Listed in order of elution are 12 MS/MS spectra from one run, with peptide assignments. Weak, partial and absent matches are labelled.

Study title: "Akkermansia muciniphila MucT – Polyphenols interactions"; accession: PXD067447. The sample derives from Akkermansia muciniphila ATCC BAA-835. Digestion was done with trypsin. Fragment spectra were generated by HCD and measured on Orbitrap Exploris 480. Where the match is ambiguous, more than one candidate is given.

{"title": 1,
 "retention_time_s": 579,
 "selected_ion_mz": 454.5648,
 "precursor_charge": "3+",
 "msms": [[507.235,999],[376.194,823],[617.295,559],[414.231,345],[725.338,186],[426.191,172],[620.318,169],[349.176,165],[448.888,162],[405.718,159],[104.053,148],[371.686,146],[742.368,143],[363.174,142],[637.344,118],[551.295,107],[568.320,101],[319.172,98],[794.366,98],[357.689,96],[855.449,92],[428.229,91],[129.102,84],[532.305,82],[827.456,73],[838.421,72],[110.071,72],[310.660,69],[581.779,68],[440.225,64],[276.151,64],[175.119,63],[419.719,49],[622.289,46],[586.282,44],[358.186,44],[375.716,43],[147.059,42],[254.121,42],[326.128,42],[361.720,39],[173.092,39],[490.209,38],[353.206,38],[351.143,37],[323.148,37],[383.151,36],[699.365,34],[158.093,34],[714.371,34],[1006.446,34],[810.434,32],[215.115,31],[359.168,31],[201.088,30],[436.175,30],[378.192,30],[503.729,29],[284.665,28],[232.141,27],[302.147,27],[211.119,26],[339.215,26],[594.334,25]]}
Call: no confident match

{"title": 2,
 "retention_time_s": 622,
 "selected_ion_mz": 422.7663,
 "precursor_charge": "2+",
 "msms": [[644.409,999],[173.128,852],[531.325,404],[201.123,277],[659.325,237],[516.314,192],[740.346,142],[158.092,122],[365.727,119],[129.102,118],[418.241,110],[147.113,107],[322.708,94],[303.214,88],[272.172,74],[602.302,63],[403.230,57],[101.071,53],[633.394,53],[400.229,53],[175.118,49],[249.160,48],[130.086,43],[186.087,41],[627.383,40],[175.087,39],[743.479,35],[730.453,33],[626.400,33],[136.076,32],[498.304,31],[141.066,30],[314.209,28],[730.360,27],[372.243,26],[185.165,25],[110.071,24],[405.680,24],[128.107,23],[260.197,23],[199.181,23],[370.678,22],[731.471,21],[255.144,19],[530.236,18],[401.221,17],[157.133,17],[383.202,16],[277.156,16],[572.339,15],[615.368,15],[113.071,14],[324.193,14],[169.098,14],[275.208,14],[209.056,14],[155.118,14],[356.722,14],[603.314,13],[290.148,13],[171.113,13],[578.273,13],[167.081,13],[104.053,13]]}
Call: TVILDRK
Conf.: highly likely
Other possibilities: nothing close
Calculated mass: 843.5178 Da | Protein match: peptidoglycan glycosyltransferase (Amuc_0177, B2ULX7) | Position in protein: 185-191 | Stretches of unproven order: none
Ion assignments:
- 147.11: y1
- 303.21: y2
- 418.24: y3
- 531.33: y4
- 644.41: y5
- 322.71: y5++
- 743.48: y6
- 372.24: y6++
- 201.12: b2
- 314.21: b3
- 129.10: y1-H2O
- 130.09: y1-NH3
- 400.23: y3-H2O
- 626.40: y5-H2O
- 627.38: y5-NH3
- 173.13: a2
- 498.30: int. ILDR

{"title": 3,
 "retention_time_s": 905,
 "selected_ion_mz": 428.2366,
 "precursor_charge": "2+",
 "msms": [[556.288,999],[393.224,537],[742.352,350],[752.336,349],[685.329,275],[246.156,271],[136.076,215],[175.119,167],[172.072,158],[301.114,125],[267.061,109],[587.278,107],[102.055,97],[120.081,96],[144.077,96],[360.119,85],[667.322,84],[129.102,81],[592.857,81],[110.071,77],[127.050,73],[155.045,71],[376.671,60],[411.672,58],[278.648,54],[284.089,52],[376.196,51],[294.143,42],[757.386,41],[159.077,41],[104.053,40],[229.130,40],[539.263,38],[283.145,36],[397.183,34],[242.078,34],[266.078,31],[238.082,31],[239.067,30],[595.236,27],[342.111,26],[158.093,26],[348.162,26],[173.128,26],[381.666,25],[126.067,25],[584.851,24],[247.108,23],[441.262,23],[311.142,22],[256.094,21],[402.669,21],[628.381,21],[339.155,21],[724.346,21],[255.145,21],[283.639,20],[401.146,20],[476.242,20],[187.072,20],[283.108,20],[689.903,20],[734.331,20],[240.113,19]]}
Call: no reliable match
Seems to contain ions of: NGEYFAR (2+, m/z 428.70): b2 172.07, y1 175.12, y2 246.16, b3 301.11, y3 393.22, y4 556.29, y5 685.33, y6 742.35

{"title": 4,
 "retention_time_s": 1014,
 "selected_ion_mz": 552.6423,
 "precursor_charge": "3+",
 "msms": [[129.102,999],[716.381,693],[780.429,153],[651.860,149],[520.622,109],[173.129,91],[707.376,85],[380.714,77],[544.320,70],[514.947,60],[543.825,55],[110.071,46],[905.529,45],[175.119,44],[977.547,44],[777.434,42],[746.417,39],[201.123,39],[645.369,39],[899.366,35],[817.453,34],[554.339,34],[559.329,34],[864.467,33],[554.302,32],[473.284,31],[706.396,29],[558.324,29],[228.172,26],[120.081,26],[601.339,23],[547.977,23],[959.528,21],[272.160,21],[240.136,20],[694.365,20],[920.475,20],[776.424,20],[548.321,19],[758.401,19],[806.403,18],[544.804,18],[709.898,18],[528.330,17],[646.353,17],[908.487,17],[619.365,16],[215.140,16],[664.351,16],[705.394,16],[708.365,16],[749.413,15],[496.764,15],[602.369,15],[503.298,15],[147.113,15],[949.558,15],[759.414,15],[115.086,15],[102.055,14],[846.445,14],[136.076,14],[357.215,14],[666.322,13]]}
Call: unknown

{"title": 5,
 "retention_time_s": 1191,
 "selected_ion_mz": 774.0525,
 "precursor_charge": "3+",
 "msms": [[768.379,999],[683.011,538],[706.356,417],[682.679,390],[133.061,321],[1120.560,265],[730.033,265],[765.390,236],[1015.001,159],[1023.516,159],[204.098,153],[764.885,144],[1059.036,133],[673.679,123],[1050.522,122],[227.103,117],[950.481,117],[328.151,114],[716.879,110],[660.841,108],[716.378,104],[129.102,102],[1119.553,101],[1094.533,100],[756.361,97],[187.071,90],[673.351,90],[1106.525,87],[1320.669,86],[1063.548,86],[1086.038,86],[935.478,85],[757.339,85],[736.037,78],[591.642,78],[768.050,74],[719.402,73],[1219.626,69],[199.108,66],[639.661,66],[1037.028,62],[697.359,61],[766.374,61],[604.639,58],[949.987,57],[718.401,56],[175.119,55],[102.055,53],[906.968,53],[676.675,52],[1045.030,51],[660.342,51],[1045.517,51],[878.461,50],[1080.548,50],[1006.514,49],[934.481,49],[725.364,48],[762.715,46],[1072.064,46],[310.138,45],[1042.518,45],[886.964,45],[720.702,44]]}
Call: VFFDREGRRVNVAPEGSEAAN
Conf.: about even
Other possibilities: nothing close
Ion assignments:
- 133.06: y1
- 204.10: y2
- 886.96: b15++
- 1023.52: b18++
- 1059.04: b19++
- 1094.53: b20++
- 187.07: y2-NH3
- 878.46: b15-NH3++
- 906.97: b16-NH3++
- 949.99: b17-H2O++
- 950.48: b17-NH3++
- 1015.00: b18-NH3++
- 1050.52: b19-NH3++
- 1086.04: b20-NH3++
- 768.05: precursor-H2O+++
- 768.38: precursor-NH3+++
- 102.06: E immonium

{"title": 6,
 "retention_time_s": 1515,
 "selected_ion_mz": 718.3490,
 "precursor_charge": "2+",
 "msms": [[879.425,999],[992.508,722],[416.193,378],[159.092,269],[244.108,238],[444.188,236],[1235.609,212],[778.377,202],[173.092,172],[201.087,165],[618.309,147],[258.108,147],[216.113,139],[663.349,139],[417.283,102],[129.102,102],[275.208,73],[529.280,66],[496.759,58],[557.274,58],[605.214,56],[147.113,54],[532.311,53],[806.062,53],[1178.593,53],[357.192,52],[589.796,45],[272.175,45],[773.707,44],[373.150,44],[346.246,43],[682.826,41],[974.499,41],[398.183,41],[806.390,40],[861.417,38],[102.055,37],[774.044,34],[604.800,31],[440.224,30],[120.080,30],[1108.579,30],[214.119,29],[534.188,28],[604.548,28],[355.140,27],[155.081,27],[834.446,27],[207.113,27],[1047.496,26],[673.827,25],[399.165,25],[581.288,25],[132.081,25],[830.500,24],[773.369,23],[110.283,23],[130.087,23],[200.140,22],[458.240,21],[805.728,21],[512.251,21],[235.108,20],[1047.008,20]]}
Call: no reliable match

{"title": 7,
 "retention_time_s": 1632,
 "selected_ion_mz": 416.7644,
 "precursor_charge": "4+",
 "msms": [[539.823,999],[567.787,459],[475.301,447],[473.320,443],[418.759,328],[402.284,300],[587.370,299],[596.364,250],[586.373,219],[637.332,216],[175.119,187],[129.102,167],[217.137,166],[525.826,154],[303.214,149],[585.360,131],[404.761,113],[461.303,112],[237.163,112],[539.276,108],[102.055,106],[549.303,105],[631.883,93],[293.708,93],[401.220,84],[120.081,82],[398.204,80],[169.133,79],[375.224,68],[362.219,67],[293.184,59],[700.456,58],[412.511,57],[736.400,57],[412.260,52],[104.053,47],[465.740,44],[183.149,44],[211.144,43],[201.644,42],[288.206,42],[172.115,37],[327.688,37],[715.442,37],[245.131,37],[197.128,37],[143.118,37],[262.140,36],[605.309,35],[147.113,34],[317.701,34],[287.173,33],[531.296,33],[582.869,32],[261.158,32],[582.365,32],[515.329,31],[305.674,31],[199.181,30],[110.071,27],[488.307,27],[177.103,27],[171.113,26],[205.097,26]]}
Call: unknown

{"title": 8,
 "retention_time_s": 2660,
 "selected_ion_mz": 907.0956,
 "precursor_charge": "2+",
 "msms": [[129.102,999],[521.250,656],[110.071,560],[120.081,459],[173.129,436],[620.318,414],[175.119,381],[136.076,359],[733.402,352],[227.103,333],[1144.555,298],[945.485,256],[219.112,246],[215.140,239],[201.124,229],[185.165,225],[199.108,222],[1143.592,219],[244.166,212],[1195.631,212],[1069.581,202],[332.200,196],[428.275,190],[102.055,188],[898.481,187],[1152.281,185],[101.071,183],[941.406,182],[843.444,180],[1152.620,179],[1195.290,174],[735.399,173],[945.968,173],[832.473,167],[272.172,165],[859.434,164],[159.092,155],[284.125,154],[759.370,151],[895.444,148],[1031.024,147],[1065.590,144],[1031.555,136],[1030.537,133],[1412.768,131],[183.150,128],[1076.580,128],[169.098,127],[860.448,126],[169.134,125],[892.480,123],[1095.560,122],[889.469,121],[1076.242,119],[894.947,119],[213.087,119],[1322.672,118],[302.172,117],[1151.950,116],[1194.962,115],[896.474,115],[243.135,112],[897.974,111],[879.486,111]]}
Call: no reliable match

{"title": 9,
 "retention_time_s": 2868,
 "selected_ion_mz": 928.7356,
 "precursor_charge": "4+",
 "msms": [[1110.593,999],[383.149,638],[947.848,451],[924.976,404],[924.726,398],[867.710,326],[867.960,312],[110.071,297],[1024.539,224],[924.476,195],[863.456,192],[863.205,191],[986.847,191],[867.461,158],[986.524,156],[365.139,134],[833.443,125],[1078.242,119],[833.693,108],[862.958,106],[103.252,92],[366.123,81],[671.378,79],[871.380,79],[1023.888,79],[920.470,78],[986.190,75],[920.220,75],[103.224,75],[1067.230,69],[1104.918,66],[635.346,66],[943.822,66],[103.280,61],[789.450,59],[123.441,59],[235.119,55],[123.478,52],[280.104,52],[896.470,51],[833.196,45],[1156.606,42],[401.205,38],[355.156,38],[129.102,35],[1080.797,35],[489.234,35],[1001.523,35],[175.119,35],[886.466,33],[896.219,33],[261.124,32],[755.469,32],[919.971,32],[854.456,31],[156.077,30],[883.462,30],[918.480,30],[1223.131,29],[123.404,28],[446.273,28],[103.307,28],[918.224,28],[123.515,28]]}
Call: MNHPYLDPSFLVSWSRLTPEAIRPDITEAISR
Conf.: highly likely
Other possibilities: nothing close
Calculated mass: 3710.8879 Da | Protein match: oligopeptidase A (Amuc_2167, B2UPU6) | Position in protein: 1-32 | Stretches of unproven order: M1-N2, P8-E20, A21-R23, P24-D25, I26-E28, A29-S31
Ion assignments:
- 175.12: y1
- 446.27: y4
- 789.45: y7
- 1001.52: y9
- 671.38: y12++
- 947.85: y25+++
- 986.19: y26+++
- 1023.89: y27+++
- 1078.24: y28+++
- 1110.59: y29+++
- 833.20: y29++++
- 867.46: y30++++
- 383.15: b3
- 871.38: b7
- 886.47: y8-H2O
- 365.14: b3-H2O
- 366.12: b3-NH3
- 355.16: a3
- 924.48: precursor-NH3++++
- 235.12: int. HP
- 261.12: int. PY
- 401.21: int. EAIS
- 489.23: int. PYLD
- 110.07: H immonium
- 833.44: y29++++ isotope
- 833.69: y29++++ 2nd isotope
- 867.71: y30++++ isotope
- 867.96: y30++++ 2nd isotope
- 924.73: precursor-NH3++++ isotope
- 924.98: precursor-NH3++++ 2nd isotope
- 986.52: y26+++ isotope

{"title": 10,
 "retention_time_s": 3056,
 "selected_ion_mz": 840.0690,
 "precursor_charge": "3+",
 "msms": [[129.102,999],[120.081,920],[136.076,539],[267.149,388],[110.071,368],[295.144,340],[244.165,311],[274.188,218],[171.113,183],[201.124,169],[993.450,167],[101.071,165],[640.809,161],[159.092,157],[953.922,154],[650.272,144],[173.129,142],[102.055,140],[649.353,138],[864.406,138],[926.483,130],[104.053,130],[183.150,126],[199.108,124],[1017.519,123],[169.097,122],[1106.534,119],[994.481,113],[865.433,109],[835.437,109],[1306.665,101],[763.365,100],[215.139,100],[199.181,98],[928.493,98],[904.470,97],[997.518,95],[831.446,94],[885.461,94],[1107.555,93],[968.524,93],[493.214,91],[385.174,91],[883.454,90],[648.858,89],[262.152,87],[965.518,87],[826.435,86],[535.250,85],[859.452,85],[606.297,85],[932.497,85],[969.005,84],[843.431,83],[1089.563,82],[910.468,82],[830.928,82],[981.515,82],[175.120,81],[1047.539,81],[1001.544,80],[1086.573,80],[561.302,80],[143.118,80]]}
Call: no reliable match

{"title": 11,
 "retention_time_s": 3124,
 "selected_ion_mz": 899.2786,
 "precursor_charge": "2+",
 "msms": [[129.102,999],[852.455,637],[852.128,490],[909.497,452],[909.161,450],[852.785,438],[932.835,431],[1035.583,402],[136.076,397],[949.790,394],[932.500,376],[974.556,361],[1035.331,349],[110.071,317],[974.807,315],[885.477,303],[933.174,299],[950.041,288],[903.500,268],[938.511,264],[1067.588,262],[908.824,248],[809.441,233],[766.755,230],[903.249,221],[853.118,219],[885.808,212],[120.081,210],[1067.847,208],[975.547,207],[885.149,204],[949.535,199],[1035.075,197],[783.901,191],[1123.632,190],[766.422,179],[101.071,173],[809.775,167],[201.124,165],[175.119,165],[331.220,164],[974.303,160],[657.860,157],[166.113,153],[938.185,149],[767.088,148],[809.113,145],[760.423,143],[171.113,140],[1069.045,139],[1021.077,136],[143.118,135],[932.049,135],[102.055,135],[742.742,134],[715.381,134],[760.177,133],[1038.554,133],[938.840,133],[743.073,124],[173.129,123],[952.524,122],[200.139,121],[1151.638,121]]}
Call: no confident match

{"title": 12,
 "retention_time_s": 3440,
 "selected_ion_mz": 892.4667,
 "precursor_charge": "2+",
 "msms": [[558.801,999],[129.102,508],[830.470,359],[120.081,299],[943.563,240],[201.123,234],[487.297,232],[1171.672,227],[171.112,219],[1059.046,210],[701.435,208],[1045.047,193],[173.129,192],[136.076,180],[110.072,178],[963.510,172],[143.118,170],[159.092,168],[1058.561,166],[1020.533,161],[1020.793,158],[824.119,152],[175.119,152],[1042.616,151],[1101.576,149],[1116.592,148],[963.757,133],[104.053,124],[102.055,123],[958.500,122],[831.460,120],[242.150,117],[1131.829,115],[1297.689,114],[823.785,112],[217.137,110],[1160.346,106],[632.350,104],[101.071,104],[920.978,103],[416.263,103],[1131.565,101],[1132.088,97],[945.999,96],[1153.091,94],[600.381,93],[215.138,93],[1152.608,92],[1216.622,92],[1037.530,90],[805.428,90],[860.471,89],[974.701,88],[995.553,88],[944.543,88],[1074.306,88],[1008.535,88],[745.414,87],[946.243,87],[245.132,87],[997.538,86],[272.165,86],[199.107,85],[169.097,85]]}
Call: no reliable match